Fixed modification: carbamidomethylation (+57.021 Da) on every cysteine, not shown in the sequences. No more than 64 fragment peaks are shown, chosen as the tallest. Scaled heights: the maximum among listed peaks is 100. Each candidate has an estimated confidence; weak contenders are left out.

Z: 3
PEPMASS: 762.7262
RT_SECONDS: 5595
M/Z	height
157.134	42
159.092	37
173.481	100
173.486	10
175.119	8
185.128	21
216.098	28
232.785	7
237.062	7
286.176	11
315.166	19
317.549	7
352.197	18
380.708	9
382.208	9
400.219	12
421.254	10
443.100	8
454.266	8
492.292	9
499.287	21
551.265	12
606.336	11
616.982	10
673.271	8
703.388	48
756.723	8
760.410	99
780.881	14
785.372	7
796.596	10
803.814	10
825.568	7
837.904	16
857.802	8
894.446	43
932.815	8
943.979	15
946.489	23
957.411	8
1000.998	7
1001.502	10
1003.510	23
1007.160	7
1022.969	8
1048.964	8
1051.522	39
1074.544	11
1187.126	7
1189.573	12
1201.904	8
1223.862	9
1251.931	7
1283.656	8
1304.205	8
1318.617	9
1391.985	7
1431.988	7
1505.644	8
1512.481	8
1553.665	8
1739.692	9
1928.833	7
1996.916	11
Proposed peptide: AITNVINNKEDAGWGPNAVFR [99%]
Modifications: none
Cleavages seen: 17 of 20
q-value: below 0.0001
Protein's organism: Chlamydomonas reinhardtii
Peaks accounted for: 760.410 y7; 703.388 y6; 894.446 y16^2; 157.134 a2; 1051.522 y19^2; 159.092 Imm-W; 216.098 int(TN); 946.489 y8; 1003.510 y9; 499.287 b5; 185.128 b2; 315.166 int(TNV); 352.197 y6^2; 837.904 y15^2; 943.979 y17^2; 780.881 y14^2; 400.219 b4; 1189.573 y11; 1074.544 y10; 286.176 b3; 606.336 y5; 1001.502 y18^2 M+1; 421.254 y3; 1318.617 y12; 382.208 b4-18; 492.292 y4; 380.708 y7^2; 756.723 precursor-18^3; 1283.656 b12; 175.119 y1; 1000.998 y18^2

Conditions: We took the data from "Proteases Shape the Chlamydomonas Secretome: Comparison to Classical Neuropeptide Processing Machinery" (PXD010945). Organism(s): Chlamydomonas reinhardtii. Sample conditions: material: soluble secretome of mating gametes; extract: SDS-PAGE gel slice, tryptic digest. Digestion enzyme: trypsin. The mass spectrometer used was Orbitrap Fusion, with HCD as the fragmentation method.